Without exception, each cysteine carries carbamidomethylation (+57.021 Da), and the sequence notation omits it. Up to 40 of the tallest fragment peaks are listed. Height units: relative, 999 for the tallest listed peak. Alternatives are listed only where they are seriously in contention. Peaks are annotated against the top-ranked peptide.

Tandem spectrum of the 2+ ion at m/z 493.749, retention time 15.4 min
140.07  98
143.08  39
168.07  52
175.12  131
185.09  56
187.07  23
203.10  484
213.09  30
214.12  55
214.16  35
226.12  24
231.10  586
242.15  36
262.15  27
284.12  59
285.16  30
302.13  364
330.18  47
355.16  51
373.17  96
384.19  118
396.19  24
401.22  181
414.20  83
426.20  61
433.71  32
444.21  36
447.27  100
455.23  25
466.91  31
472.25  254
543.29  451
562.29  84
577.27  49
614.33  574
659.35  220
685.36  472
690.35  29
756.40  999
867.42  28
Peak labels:
- 175.12: y_1
- 401.22: y_3
- 472.25: y_4
- 543.29: y_5
- 614.33: y_6
- 685.36: y_7
- 756.40: y_8
- 231.10: b_2
- 302.13: b_3
- 373.17: b_4
- 444.21: b_5
- 384.19: y_3-17
- 455.23: y_4-17
- 213.09: b_2-18
- 284.12: b_3-18
- 355.16: b_4-18
- 426.20: b_5-18
- 203.10: a_2
- 143.08: int(AA)
- 214.12: int(AAA)
- 285.16: int(AAAA)
Assignment: TEAAAAAPQ[Deamidated]R
P(correct): 0.99
Modifications: deamidation on Q9
Protein's organism: Homo sapiens
Neutral mass: 985.483 Da

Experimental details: Organism of origin: Homo sapiens. Experimental condition: run type: fraction series; strain: Jurkat; material: cell lysate; extract: ubiquitinated peptides (COFRADIC enrichment); method: Q Exactive. Protease for the digest: trypsin. Fragmentation | HCD.